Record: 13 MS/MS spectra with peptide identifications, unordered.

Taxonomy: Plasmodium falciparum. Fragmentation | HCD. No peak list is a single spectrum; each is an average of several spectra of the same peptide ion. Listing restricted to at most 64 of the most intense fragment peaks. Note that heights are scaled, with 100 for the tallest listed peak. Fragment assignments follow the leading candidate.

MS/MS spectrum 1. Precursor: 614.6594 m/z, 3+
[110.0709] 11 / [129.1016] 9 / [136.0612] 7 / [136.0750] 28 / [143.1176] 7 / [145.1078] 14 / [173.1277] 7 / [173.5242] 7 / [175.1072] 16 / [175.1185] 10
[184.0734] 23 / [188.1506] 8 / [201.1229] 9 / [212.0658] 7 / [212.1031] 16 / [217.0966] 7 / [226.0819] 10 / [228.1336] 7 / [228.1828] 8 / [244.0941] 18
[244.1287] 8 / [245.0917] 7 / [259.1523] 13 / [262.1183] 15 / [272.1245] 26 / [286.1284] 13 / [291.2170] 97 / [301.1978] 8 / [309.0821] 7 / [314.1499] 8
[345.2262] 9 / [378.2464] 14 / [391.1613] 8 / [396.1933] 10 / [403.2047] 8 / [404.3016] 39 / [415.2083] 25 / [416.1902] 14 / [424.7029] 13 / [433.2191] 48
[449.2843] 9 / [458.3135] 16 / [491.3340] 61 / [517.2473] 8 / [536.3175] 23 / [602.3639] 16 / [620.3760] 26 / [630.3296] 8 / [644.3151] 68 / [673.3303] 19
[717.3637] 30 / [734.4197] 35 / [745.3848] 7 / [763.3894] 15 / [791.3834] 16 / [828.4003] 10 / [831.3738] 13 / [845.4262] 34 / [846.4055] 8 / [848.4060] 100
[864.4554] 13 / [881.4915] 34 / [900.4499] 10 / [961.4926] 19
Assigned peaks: {"145.11": "tag ion", "173.13": "int(SI-28)", "201.12": "int(SI)", "212.10": "int(PN)", "226.08": "int(NE-18)", "244.09": "int(NE)", "259.15": "b(1)", "262.12": "int(NF)", "272.12": "int(SSP)", "291.22": "y(1)", "391.16": "int(FNE)", "404.30": "y(2)", "415.21": "b(3)-18", "416.19": "b(3)-17", "433.22": "b(3)", "491.33": "y(3)", "602.36": "y(4)-18", "620.38": "y(4)", "644.32": "b(5)", "734.42": "y(5)", "763.39": "a(6)", "791.38": "b(6)", "831.37": "b(7)-17", "848.41": "b(7)", "864.46": "y(6)-17", "881.49": "y(6)", "961.49": "b(8)"}
Proposed peptide: [iTRAQ4plex]-NSSPNFGIFNESIK[iTRAQ4plex] (0.99)
Bond coverage: 11 of 13

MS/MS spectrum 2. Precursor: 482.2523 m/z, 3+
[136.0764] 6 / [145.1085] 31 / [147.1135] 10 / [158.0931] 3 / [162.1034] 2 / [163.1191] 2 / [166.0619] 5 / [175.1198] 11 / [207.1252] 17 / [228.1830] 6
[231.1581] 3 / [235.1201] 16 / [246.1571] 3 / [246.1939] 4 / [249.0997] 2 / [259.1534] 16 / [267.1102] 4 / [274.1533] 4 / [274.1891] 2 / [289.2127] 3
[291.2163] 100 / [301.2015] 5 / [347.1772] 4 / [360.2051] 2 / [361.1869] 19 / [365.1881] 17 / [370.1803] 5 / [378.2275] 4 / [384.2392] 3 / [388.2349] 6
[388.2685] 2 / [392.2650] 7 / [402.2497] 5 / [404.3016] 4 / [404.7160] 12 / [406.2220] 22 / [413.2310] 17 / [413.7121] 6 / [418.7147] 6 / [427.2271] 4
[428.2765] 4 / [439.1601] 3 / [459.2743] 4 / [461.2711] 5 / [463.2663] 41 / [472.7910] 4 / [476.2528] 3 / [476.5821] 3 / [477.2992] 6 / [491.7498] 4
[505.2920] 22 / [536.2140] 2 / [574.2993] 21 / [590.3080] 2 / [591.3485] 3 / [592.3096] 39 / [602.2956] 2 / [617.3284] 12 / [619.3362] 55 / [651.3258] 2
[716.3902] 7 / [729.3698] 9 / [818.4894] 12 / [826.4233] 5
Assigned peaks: {"145.11": "tag ion", "207.13": "int(PH-28)", "231.16": "a(1)", "235.12": "int(PH)", "249.10": "int(HE-18)", "259.15": "b(1)", "267.11": "int(HE)", "274.19": "y(1)-17", "291.22": "y(1)", "347.18": "y(8)^3", "361.19": "int(FVN)", "365.19": "y(5)^2", "378.23": "a(2)", "388.23": "y(2)-18", "406.22": "b(2)", "413.71": "y(6)^2", "418.71": "b(6)-17^2", "427.23": "b(6)^2", "439.16": "int(HEGD)", "463.27": "y(3)", "476.25": "p-18^3", "476.58": "p-17^3", "477.30": "a(3)", "491.75": "b(7)^2", "505.29": "b(3)", "536.21": "int(PHEGD)", "574.30": "y(4)-18", "591.35": "a(4)", "592.31": "y(4)", "619.34": "b(4)", "716.39": "b(5)", "729.37": "y(5)", "826.42": "y(6)"}
Proposed peptide: [iTRAQ4plex]-NFVNPHEGDK[iTRAQ4plex] (0.99)
Bond coverage: 8 of 9

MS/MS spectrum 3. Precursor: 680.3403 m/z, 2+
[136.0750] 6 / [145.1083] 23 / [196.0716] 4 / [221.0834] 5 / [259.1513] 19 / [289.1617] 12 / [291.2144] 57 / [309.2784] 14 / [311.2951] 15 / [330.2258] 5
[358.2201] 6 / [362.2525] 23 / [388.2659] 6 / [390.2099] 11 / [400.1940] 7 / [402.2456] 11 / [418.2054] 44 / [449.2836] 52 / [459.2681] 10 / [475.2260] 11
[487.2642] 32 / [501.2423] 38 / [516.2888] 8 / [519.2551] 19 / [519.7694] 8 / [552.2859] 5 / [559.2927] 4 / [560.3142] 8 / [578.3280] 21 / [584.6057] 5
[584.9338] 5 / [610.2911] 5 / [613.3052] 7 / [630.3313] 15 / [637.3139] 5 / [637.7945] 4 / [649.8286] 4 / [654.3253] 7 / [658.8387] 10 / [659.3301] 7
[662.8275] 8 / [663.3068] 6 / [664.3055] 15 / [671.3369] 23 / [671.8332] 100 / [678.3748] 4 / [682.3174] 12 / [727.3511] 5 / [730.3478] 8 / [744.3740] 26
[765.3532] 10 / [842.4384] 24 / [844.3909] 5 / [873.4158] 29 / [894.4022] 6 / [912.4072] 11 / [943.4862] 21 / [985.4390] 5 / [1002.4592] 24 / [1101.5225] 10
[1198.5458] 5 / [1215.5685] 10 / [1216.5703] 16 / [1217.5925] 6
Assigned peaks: {"145.11": "tag ion", "259.15": "b(1)", "289.16": "y(2)", "330.23": "a(2)", "358.22": "b(2)", "402.25": "y(3)", "459.27": "a(3)", "487.26": "b(3)", "516.29": "y(4)", "613.31": "y(5)-17", "630.33": "y(5)", "671.34": "p-18^2", "671.83": "p-17^2", "727.35": "y(6)-17", "730.35": "b(5)", "744.37": "y(6)", "844.39": "b(6)", "873.42": "y(7)", "985.44": "y(8)-17", "1002.46": "y(8)", "1101.52": "y(9)"}
Proposed peptide: [iTRAQ4plex]-NVEENNNLNR (0.99)
Bond coverage: 8 of 9

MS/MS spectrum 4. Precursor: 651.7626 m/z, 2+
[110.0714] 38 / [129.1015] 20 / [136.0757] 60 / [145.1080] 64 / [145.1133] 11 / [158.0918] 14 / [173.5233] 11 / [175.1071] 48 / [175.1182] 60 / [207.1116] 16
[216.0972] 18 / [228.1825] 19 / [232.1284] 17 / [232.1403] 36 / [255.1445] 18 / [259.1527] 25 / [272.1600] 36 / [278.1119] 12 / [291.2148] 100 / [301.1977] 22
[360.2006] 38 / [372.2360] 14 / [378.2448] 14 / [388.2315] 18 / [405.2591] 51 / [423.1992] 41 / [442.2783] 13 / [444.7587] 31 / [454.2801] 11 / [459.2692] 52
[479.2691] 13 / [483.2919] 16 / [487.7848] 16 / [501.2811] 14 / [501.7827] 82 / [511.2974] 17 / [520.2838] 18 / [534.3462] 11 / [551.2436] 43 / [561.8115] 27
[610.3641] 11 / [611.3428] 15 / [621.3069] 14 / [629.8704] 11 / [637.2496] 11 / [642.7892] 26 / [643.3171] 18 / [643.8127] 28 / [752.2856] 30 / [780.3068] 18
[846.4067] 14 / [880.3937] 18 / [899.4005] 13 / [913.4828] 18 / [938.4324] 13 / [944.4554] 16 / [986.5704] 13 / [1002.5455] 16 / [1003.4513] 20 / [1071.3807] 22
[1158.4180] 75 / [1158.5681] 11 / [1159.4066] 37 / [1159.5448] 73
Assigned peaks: {"145.11": "tag ion", "158.09": "y(1)-17", "175.12": "y(1)", "232.14": "b(1)", "551.24": "y(4)", "637.25": "b(4)", "752.29": "b(5)", "780.31": "y(6)", "1071.38": "y(8)"}
Proposed peptide: [iTRAQ4plex]-SC[Carbamidomethyl]MNDMNMR (0.90)
Bond coverage: 5 of 8

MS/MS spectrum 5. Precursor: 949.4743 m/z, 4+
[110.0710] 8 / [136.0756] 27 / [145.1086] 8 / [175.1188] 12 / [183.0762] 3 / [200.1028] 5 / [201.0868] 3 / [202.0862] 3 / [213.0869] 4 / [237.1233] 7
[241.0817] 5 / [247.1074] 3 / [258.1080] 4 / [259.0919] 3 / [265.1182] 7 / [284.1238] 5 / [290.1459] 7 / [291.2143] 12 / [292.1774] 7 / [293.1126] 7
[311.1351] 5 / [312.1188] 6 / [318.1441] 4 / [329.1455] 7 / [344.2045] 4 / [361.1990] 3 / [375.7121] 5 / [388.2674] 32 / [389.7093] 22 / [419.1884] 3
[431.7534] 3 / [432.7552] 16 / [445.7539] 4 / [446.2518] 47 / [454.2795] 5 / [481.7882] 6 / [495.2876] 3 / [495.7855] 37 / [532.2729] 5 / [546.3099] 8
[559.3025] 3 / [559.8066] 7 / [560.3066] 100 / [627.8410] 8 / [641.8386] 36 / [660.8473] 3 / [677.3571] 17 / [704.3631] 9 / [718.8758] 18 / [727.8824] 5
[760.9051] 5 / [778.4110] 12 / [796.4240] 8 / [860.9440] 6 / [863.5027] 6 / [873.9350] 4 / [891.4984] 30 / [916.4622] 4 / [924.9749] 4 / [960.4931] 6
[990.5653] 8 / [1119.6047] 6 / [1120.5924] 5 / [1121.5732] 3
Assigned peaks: {"136.08": "imm. Y", "145.11": "tag ion", "175.12": "y(1)", "183.08": "int(EA-18)", "200.10": "int(AQ)", "201.09": "int(EA)", "237.12": "int(TY-28)", "241.08": "int(EE-18)", "247.11": "int(TY-18)", "258.11": "int(QE)", "259.09": "int(EE)", "265.12": "int(TY)", "290.15": "y(2)", "293.11": "int(EY)", "311.14": "int(EAQ-18)", "329.15": "int(EAQ)", "361.20": "b(4)^2", "389.71": "b(5)^2", "419.19": "y(3)", "446.25": "b(6)^2", "495.79": "b(7)^2", "532.27": "y(4)", "560.31": "b(8)^2", "641.84": "b(9)^2", "660.85": "y(10)^2", "677.36": "b(10)^2", "704.36": "y(11)^2", "718.88": "b(11)-18^2", "727.88": "b(11)^2", "760.91": "y(12)^2", "778.41": "b(5)", "796.42": "y(13)^2", "860.94": "y(14)^2", "863.50": "a(6)", "873.94": "b(13)^2", "891.50": "b(6)", "916.46": "y(15)-17^2", "924.97": "y(15)^2", "960.49": "y(16)^2", "990.57": "b(7)", "1119.60": "b(8)", "1120.59": "b(8) M+1"}
Proposed peptide: [iTRAQ4plex]-SK[iTRAQ4plex]GC[Carbamidomethyl]GIVEYATYEEAQEAISSLNDSK[iTRAQ4plex]LEDR (0.99)
Bond coverage: 20 of 29

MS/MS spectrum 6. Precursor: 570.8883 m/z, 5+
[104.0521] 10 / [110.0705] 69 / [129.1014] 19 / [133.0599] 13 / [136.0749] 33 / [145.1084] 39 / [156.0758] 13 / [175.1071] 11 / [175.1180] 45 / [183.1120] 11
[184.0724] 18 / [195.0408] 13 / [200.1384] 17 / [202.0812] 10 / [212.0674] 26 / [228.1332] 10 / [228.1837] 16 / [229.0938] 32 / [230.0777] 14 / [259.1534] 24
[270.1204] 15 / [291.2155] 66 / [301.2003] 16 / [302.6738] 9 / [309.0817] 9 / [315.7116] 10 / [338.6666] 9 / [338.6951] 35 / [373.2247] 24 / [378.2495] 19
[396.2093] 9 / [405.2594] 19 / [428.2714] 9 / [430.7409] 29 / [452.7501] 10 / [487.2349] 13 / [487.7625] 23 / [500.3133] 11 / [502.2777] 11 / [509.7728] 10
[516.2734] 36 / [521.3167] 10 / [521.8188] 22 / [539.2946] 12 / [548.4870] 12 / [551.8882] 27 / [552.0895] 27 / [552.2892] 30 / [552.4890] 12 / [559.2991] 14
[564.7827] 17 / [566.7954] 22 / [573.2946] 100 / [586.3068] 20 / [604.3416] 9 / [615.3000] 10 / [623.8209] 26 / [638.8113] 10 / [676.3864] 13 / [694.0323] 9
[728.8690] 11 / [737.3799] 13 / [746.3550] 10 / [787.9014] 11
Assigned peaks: {"104.05": "imm. M", "145.11": "tag ion", "175.12": "y(1)", "259.15": "b(1)", "315.71": "b(3)^2", "338.70": "y(4)^2", "373.22": "b(4)^2", "396.21": "y(5)^2", "430.74": "b(5)^2", "452.75": "y(6)^2", "487.76": "b(6)^2", "502.28": "int(DK[iTRAQ4plex]N)", "509.77": "y(7)^2", "516.27": "b(7)^2", "564.78": "b(8)-17^2", "566.80": "y(8)^2", "573.29": "b(8)^2", "615.30": "y(9)-17^2", "623.82": "y(9)^2", "638.81": "b(9)^2", "676.39": "y(4)", "728.87": "y(11)-17^2", "737.38": "y(11)^2", "746.36": "b(11)^2", "787.90": "y(12)^2"}
Proposed peptide: [iTRAQ4plex]-NVK[iTRAQ4plex]DDNGNMTNLNNNIDK[iTRAQ4plex]NDR (0.99)
Bond coverage: 17 of 20 | From protein: Putative histone-lysine N-methyltransferase 1 (SET1, C6KTD2) | Residues: 3116-3136

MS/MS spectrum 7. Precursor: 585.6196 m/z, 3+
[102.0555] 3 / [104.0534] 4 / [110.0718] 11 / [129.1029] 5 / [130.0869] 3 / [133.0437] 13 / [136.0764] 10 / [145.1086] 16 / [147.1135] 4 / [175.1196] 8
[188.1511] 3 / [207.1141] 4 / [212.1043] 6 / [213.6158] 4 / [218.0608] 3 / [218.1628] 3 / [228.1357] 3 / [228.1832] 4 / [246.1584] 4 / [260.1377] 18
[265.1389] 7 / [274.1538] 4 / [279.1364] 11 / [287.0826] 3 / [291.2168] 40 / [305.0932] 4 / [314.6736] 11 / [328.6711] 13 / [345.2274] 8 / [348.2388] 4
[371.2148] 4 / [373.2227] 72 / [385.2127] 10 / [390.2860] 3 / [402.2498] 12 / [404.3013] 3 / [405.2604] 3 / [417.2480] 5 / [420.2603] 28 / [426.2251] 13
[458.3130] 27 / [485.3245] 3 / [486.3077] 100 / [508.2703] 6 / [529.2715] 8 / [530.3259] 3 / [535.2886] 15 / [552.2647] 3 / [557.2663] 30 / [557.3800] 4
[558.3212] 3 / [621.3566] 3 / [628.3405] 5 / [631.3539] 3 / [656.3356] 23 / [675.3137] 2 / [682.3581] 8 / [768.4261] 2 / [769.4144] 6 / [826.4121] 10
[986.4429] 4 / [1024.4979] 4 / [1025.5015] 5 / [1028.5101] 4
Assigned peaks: {"102.06": "imm. E", "104.05": "imm. M", "110.07": "imm. H", "133.04": "imm. C(cam)", "145.11": "tag ion", "213.62": "b(3)^2", "279.14": "b(4)^2", "287.08": "int(C[Carbamidomethyl]GS-18)", "291.22": "y(1)", "305.09": "int(C[Carbamidomethyl]GS)", "328.67": "b(5)^2", "385.21": "b(6)^2", "402.25": "y(2)-18", "420.26": "y(2)", "426.23": "b(3)", "529.27": "a(4)", "535.29": "y(3)", "557.27": "b(4)", "628.34": "a(5)", "656.34": "b(5)", "682.36": "y(4)", "769.41": "b(6)", "826.41": "y(6)"}
Proposed peptide: [iTRAQ4plex]-SHGMVLC[Carbamidomethyl]GSFDEK[iTRAQ4plex] (0.99)
Bond coverage: 9 of 12

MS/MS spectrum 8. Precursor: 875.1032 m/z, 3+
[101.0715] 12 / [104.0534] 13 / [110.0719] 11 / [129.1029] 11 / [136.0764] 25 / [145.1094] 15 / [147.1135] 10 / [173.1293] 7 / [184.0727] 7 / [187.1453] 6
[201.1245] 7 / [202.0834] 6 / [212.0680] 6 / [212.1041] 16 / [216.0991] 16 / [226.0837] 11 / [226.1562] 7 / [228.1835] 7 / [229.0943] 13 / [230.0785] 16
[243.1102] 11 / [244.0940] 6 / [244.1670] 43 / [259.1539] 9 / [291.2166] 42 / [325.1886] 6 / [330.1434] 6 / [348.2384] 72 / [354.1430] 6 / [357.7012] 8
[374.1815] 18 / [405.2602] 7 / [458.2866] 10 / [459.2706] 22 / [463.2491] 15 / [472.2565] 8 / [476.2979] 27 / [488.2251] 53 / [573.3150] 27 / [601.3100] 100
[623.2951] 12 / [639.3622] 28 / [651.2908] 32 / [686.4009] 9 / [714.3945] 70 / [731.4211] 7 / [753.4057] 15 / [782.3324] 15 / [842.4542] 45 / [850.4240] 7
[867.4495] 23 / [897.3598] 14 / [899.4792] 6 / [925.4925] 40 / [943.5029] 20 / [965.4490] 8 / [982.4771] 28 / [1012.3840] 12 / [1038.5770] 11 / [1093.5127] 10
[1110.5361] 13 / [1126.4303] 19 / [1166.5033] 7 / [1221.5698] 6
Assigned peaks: {"101.07": "imm. Q", "136.08": "imm. Y", "145.11": "tag ion", "173.13": "int(IS-28)", "201.12": "int(IS)", "202.08": "int(DN-28)", "216.10": "int(SQ)", "229.09": "int(NN)", "230.08": "int(DN)", "243.11": "int(QN)", "244.09": "int(QD)", "259.15": "b(1)", "291.22": "y(1)", "330.14": "int(SQN)", "348.24": "y(2)", "374.18": "b(2)", "458.29": "y(3)-18", "459.27": "y(3)-17", "476.30": "y(3)", "488.23": "b(3)", "573.32": "a(4)", "601.31": "b(4)", "639.36": "y(4)", "686.40": "a(5)", "714.39": "b(5)", "753.41": "y(5)", "842.45": "b(6)", "850.42": "y(6)-17", "867.45": "y(6)", "925.49": "b(7)-18", "943.50": "b(7)", "965.45": "y(7)-17", "982.48": "y(7)", "1038.58": "b(8)-18", "1093.51": "y(8)-17", "1110.54": "y(8)", "1221.57": "y(9)-17"}
Proposed peptide: [iTRAQ4plex]-NDNLLQTISQNQQDNNYQGK[iTRAQ4plex] (0.99)
Bond coverage: 15 of 19

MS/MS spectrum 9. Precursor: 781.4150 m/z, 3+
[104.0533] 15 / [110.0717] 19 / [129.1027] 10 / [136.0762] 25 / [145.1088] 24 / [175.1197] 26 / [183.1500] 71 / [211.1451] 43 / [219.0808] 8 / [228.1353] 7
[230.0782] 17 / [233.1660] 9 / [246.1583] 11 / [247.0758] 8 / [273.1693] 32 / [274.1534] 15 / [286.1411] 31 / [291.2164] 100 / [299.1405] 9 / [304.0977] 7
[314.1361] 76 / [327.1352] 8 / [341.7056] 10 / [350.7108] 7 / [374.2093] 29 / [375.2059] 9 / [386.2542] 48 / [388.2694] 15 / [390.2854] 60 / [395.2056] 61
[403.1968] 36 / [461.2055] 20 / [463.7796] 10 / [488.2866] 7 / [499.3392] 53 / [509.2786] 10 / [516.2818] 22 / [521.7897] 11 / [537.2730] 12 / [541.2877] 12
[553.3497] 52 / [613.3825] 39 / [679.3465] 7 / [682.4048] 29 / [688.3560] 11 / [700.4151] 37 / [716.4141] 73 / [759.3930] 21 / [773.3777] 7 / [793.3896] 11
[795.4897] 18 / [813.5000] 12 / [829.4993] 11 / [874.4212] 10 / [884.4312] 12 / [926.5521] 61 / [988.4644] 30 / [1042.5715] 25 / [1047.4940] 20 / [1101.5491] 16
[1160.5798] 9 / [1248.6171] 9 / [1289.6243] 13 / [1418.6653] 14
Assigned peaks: {"104.05": "imm. M", "136.08": "imm. Y", "145.11": "tag ion", "183.15": "int(PI-28)", "211.15": "int(PI)", "219.08": "int(DM-28)", "228.14": "int(IN)", "230.08": "int(ND)", "247.08": "int(DM)", "273.17": "b(1)", "291.22": "y(1)", "299.14": "int(YY-28)", "304.10": "int(MDG)", "327.14": "int(YY)", "374.21": "int(PIY)", "375.21": "int(PIY) M+1", "386.25": "b(2)", "390.29": "y(2)", "463.78": "y(6)^2", "499.34": "b(3)", "537.27": "int(PIYY)", "553.35": "y(3)", "613.38": "b(4)", "682.40": "b(5)-18", "700.42": "b(5)", "716.41": "y(4)", "795.49": "b(6)-18", "813.50": "b(6)", "829.50": "y(5)", "926.55": "y(6)", "1042.57": "b(8)"}
Proposed peptide: [iTRAQ4plex]-QIINSLNDMDGAPIYYVK[iTRAQ4plex] (0.99)
Bond coverage: 13 of 17

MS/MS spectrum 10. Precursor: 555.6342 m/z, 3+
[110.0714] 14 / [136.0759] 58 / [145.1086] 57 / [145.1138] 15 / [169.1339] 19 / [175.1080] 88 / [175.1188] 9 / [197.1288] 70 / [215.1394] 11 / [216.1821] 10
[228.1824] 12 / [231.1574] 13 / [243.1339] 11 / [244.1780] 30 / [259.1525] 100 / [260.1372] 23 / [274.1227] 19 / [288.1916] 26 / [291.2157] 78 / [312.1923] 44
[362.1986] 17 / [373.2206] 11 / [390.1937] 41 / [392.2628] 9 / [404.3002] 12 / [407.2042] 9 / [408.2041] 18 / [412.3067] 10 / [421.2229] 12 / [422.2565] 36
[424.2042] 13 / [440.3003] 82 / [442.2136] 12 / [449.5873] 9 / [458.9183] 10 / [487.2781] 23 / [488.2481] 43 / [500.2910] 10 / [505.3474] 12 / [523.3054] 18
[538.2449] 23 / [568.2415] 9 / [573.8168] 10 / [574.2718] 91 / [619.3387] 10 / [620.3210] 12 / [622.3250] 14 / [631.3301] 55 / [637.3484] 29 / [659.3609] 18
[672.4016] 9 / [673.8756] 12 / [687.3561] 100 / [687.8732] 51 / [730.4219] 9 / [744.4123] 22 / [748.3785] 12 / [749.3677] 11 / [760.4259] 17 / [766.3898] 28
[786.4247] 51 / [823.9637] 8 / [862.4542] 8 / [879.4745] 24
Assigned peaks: {"145.11": "tag ion", "231.16": "a(1)", "259.15": "b(1)", "291.22": "y(1)", "422.26": "y(2)", "442.21": "b(3)-18", "523.31": "y(3)", "574.27": "b(4)", "619.34": "y(4)-18", "620.32": "y(4)-17", "637.35": "y(4)", "659.36": "a(5)", "687.36": "b(5)", "748.38": "y(5)-18", "749.37": "y(5)-17", "766.39": "y(5)", "786.42": "b(6)", "862.45": "y(6)-17", "879.47": "y(6)"}
Proposed peptide: [iTRAQ4plex]-NNSNIVIENTMK[iTRAQ4plex] (0.99)
Bond coverage: 9 of 11

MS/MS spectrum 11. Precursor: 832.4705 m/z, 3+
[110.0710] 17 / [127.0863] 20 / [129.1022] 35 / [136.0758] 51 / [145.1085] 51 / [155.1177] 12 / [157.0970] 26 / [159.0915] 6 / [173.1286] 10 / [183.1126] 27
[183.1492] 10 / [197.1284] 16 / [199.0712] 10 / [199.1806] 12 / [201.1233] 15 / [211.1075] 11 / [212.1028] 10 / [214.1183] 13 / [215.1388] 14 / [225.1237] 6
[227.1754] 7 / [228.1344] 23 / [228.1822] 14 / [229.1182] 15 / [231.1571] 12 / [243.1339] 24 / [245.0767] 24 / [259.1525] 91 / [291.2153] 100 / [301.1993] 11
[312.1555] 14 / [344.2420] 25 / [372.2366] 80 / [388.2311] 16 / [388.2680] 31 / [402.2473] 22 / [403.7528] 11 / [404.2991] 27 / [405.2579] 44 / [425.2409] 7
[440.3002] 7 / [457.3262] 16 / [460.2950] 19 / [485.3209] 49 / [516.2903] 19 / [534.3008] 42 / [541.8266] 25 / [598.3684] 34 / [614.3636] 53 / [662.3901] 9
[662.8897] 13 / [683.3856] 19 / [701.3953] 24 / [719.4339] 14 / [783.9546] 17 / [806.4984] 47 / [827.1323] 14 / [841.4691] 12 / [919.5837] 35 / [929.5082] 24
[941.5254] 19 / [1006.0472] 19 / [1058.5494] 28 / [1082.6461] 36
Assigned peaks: {"136.08": "imm. Y", "145.11": "tag ion", "173.13": "int(SL-28)", "183.11": "int(SL-18)", "199.18": "int(II-28)", "201.12": "int(SL)", "215.14": "int(IE-28)", "225.12": "int(IE-18)", "227.18": "int(II)", "229.12": "int(LD)", "231.16": "a(1)", "243.13": "int(IE)", "245.08": "int(DE)", "259.15": "b(1)", "291.22": "y(1)", "344.24": "a(2)", "372.24": "b(2)", "388.23": "y(2)-17", "402.25": "int(K[iTRAQ4plex]E)", "403.75": "y(4)^2", "405.26": "y(2)", "457.33": "a(3)", "460.30": "y(5)^2", "485.32": "b(3)", "516.29": "y(3)-18", "534.30": "y(3)", "541.83": "y(6)^2", "598.37": "y(7)^2", "614.36": "b(4)", "662.89": "y(8)^2", "683.39": "b(5)-18", "701.40": "b(5)", "719.43": "y(9)^2", "783.95": "y(10)^2", "806.50": "y(4)", "841.47": "y(11)^2", "919.58": "y(5)", "929.51": "b(7)", "941.53": "y(13)^2", "1006.05": "y(14)^2", "1058.55": "b(8)", "1082.65": "y(6)"}
Proposed peptide: [iTRAQ4plex]-NIIESLDELELYLK[iTRAQ4plex]ENK[iTRAQ4plex] (0.99)
Bond coverage: 16 of 16

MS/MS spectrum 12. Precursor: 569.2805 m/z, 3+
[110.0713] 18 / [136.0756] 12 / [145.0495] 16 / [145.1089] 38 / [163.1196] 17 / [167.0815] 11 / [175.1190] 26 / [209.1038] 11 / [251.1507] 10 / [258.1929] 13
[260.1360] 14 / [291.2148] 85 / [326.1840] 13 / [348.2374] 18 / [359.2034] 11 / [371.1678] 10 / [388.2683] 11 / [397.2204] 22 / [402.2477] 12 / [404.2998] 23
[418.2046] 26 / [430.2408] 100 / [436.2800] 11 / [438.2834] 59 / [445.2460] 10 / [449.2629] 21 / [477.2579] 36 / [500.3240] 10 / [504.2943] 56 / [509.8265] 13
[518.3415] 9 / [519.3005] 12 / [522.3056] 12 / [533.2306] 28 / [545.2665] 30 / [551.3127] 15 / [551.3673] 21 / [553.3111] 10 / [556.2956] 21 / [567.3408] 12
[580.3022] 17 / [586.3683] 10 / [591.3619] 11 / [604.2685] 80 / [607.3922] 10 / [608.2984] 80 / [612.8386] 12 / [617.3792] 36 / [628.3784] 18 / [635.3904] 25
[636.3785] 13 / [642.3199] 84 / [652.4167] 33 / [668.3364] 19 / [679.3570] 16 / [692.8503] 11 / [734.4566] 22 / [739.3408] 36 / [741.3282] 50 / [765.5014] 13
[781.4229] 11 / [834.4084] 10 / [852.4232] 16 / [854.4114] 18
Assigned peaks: {"110.07": "imm. H", "145.11": "tag ion", "175.12": "y(1)", "371.17": "y(6)^2", "418.20": "y(3)", "449.26": "a(3)", "477.26": "b(3)", "533.23": "y(4)", "580.30": "a(4)", "604.27": "y(5)", "608.30": "b(4)", "739.34": "b(5)", "741.33": "y(6)", "834.41": "b(6)-18", "852.42": "b(6)", "854.41": "y(7)"}
Proposed peptide: [iTRAQ4plex]-NAFMMLIHADQDR (0.99)
Bond coverage: 9 of 12

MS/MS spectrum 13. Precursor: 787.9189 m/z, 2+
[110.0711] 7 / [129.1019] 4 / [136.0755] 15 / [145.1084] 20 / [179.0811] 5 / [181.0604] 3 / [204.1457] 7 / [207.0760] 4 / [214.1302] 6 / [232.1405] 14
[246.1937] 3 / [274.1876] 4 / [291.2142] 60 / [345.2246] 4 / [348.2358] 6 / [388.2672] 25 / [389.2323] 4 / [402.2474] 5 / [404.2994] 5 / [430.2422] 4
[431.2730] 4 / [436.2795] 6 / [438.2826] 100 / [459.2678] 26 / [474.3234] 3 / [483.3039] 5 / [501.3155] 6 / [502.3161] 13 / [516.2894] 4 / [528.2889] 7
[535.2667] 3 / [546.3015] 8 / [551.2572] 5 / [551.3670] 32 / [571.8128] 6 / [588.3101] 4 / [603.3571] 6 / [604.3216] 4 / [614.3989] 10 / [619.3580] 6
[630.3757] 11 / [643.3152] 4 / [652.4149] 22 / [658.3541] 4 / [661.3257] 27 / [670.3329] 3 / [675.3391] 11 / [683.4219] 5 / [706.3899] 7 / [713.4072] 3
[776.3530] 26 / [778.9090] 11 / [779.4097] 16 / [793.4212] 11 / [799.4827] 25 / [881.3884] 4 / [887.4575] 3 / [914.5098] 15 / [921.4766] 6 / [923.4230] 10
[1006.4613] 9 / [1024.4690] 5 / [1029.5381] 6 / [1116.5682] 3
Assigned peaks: {"145.11": "tag ion", "204.15": "a(1)", "232.14": "b(1)", "274.19": "y(1)-17", "291.21": "y(1)", "345.22": "b(2)", "431.27": "a(3)", "438.28": "y(2)", "459.27": "b(3)", "528.29": "b(4)-18", "546.30": "b(4)", "551.37": "y(3)", "643.32": "b(5)-18", "652.41": "y(4)", "661.33": "b(5)", "776.35": "b(6)", "778.91": "p-18^2", "779.41": "p-17^2", "799.48": "y(5)", "914.51": "y(6)", "923.42": "b(7)", "1006.46": "b(8)-18", "1024.47": "b(8)", "1029.54": "y(7)", "1116.57": "y(8)"}
Proposed peptide: [iTRAQ4plex]-SINSDDFTIFK[iTRAQ4plex] (0.99)
Bond coverage: 10 of 10